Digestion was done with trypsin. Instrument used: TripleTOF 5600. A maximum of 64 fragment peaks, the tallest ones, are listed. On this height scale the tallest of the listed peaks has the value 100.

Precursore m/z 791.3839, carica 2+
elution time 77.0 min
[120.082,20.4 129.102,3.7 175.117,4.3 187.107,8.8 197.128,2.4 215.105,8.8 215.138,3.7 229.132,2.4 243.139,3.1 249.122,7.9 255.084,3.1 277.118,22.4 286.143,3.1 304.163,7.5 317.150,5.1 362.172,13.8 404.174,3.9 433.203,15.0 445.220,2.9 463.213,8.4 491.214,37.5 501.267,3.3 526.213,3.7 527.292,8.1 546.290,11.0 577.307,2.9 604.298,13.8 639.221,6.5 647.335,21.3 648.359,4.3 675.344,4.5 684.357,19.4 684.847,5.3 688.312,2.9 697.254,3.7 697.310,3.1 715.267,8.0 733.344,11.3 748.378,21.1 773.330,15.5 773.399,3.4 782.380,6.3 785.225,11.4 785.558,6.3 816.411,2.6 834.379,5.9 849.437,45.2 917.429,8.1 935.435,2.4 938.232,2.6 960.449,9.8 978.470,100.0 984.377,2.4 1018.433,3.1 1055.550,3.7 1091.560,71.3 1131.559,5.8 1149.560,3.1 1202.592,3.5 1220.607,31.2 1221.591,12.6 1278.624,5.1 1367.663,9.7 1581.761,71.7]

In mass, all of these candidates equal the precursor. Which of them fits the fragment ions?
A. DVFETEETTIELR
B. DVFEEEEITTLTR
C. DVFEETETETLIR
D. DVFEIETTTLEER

D.

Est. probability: 99%
Identified fragments: imm F = 120.082; y(1) = 175.117; a(2) = 187.107; int(TL-H2O) = 197.128; b(2) = 215.105; int(TL) = 215.138; int(FE-CO) = 249.122; int(FE) = 277.118; y(2) = 304.163; b(3) = 362.172; y(3) = 433.203; b(4) = 491.214; y(4) = 546.290; b(5) = 604.298; y(5) = 647.335; y(11)-H2O++ = 675.344; b(6) = 733.344; y(6) = 748.378; parent-H2O++ = 782.380; b(7) = 834.379; y(7) = 849.437; b(8)-H2O = 917.429; b(8) = 935.435; y(8)-H2O = 960.449; y(8) = 978.470; y(9) = 1091.560; b(10)-H2O = 1131.559; b(10) = 1149.560; y(10)-H2O = 1202.592; y(10) = 1220.607; b(11) = 1278.624; y(11) = 1367.663; parent = 1581.761